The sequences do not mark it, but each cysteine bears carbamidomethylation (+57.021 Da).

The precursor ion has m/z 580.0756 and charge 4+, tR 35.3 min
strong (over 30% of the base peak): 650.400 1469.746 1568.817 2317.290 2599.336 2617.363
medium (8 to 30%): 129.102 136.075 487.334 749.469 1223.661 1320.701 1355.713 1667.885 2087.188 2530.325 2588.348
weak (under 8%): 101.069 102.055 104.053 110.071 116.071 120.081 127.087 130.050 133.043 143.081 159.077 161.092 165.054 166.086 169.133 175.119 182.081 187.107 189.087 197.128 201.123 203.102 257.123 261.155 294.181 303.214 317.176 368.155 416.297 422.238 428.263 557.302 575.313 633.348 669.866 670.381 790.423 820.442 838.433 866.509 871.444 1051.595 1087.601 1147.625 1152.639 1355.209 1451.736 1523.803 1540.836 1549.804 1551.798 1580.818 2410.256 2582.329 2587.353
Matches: {"TEHAKRKTVTAMDVVYALKR": "confident, 99%"}
Theoretical neutral mass: 2316.2736 Da; Precursor error: -0.1 ppm; Cleavages seen: 11 of 19; Neutral mass: 2316.273 Da
Annotation:
175.119 y1
303.214 y2
416.297 y3
487.334 y4
650.400 y5
749.469 y6
2087.188 y18
368.155 b3
1051.595 b9
1152.639 b10
1469.746 b13
1568.817 b14
1667.885 b15
1147.625 y10-H2O
1451.736 b13-H2O
1551.798 b14-NH3
203.102 a2
2317.290 precursor
201.123 internal TV
102.055 immonium E
104.053 immonium M
110.071 immonium H
136.075 immonium Y

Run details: The origin of the sample is Mus musculus. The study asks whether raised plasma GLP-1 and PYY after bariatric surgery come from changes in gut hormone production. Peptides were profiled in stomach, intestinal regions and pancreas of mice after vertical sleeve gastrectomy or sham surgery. Experimental condition: extract: 80% acetonitrile supernatant, HLB solid phase extraction, reduced and alkylated peptides. No protease step here; the peptides were measured undigested. MS/MS acquired on Q Exactive.